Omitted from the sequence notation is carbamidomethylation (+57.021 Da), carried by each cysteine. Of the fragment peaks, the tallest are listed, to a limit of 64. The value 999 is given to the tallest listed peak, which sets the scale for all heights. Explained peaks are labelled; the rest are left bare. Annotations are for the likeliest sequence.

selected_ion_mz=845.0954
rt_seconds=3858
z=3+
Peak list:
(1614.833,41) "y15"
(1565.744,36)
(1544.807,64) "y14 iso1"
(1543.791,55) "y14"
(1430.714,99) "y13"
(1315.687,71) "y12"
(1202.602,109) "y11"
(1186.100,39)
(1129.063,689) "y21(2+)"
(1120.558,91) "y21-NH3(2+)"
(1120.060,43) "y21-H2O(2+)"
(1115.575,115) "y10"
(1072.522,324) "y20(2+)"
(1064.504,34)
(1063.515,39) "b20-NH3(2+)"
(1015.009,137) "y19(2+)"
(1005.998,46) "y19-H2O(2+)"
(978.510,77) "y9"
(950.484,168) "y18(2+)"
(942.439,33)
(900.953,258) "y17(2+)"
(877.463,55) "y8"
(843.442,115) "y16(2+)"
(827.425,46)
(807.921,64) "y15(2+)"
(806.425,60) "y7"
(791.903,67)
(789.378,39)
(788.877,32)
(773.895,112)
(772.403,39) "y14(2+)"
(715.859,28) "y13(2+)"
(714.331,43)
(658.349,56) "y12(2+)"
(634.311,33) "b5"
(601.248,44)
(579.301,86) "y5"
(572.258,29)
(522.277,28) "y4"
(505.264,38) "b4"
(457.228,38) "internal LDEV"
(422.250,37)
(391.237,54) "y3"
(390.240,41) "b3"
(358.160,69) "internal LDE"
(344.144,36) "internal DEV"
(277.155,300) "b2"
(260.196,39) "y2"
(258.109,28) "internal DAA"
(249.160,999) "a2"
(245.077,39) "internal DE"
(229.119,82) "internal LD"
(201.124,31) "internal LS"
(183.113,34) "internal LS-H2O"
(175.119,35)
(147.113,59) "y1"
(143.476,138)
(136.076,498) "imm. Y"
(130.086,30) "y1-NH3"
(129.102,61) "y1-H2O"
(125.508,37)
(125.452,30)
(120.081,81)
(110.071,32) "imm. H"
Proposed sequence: YILDEVDAALDLSHTANIGMMIK, 99%
Molecular formula: C111H181N27O36S2 | Share of listed intensity explained: 86% | Bond coverage: 20 of 22 | Protein's organism: Caenorhabditis elegans | Neutral mass: 2532.264 Da | Termini: one end was not made by the enzyme | Order taken from the database: Y1-I2, N17-I18

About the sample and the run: Taxonomy: Caenorhabditis elegans. Experimental condition: treatment: BS3 cross-linking; dose: 0.5 mM BS3; extract: in-gel trypsin digest of cross-linked bands. Digested with trypsin. The instrument in this experiment was Orbitrap Ascend.